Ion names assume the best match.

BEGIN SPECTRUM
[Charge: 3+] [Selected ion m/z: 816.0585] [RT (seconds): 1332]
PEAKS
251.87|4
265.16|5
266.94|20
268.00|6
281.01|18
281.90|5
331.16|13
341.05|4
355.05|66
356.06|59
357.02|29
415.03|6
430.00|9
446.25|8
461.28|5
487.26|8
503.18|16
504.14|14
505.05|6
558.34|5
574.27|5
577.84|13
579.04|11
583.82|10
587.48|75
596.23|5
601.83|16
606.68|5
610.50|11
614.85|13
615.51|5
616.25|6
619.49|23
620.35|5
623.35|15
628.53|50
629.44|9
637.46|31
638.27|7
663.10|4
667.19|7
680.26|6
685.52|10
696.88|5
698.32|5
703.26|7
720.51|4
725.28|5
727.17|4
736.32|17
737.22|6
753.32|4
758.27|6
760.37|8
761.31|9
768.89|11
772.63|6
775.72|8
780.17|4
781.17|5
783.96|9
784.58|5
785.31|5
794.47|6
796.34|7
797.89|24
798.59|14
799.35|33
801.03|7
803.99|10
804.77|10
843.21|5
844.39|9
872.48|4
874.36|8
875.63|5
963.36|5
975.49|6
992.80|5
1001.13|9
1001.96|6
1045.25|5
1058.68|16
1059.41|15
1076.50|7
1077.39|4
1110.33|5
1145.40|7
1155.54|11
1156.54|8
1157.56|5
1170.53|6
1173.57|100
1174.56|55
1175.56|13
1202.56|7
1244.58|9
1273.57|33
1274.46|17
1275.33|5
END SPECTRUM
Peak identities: 331.16 [y_3], 446.25 [y_4], 487.26 [b_4], 503.18 [y_5], 587.48 [y_12(2+)], 601.83 [b_11(2+)], 616.25 [y_6], 628.53 [b_12-H2O(2+)], 637.46 [b_12(2+)], 703.26 [y_7], 736.32 [b_14(2+)], 753.32 [b_7-NH3], 760.37 [y_8], 844.39 [b_16(2+)], 872.48 [b_17(2+)], 874.36 [y_9], 975.49 [y_10], 1001.13 [b_20(2+)], 1058.68 [b_21(2+)], 1059.41 [y_11-NH3], 1076.50 [y_11], 1077.39 [y_11 M+1], 1173.57 [y_12], 1174.56 [y_12 M+1], 1202.56 [b_11], 1244.58 [y_13], 1273.57 [b_12], 1274.46 [b_12 M+1]
Leading candidate: TQEKPEGTETTAPTTNGSLGDPSK
P(correct): 99%
Next best: none in contention
PTMs: none; Bond coverage: 12 of 23; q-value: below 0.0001; Source protein: LIM and cysteine-rich domains protein 1 (Lmcd1, Q8VEE1); Position in protein: 214-237; Taxon: Mus musculus; Observed mass: 2445.154 Da

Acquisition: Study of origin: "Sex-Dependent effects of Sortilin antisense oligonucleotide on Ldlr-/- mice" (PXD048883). Species sampled: Mus musculus. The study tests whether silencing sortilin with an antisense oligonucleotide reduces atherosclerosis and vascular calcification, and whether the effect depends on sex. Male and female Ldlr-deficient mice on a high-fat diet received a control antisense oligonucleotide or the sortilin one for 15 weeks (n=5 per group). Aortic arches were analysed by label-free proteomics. Sample conditions: material: aortic arch; genotype: Ldlr knockout; medium: high-fat diet; time: 15 weeks of treatment; treatment: control antisense oligonucleotide (ASO-CT). Proteins were digested with trypsin. Precursors were fragmented using CID; instrument: Orbitrap Fusion Lumos. Fragment masses are of low resolution, good to about 0.5 m/z.